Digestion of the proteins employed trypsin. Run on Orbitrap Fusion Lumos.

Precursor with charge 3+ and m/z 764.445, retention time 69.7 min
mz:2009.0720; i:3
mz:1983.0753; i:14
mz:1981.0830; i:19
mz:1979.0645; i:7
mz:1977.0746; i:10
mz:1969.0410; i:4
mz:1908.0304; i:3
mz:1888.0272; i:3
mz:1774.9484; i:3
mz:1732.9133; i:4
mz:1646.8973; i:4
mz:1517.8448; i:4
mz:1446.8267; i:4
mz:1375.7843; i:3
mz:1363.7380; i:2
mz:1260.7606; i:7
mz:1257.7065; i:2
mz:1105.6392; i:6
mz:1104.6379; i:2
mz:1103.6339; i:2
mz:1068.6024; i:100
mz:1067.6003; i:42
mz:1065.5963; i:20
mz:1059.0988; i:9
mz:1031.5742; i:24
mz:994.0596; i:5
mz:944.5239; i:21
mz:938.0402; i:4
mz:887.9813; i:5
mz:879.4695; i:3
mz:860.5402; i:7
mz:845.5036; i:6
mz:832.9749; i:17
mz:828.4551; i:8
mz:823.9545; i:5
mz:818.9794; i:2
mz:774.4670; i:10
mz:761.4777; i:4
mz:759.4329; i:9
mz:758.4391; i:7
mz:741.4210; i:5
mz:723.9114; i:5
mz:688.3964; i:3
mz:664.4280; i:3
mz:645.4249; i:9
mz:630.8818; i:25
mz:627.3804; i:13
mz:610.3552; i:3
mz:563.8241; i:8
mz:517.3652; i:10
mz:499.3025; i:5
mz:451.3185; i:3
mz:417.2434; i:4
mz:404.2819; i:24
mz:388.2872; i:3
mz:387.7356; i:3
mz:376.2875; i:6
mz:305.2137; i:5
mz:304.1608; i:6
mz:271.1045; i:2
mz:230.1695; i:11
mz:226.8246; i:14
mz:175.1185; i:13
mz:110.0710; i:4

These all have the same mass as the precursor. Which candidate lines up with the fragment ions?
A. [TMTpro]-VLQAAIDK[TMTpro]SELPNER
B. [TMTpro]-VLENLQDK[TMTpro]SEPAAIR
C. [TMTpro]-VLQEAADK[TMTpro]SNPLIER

Candidate C. Count of matched b and y ions: 12 for A, 8 for B and 29 for C.

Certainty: firm, 99%
Ion assignments: [(175.12, "y1"), (304.16, "y2"), (305.21, "intact tag"), (376.29, "a1"), (404.28, "b1"), (417.24, "y3"), (517.37, "b2"), (610.36, "y5-NH3"), (627.38, "y5"), (630.88, "y8++"), (645.42, "b3"), (688.40, "y9++"), (723.91, "y10++"), (741.42, "y6"), (758.44, "precursor-H2O+++"), (759.43, "y11++"), (774.47, "b4"), (823.95, "y12++"), (828.46, "y7"), (832.97, "b10++"), (845.50, "b5"), (879.47, "y13-NH3++"), (887.98, "y13++"), (938.04, "b12++"), (944.52, "y14++"), (1031.57, "b7"), (1059.10, "b14++"), (1260.76, "y8"), (1375.78, "y9"), (1446.83, "y10"), (1517.84, "y11"), (1646.90, "y12"), (1774.95, "y13"), (1888.03, "y14")]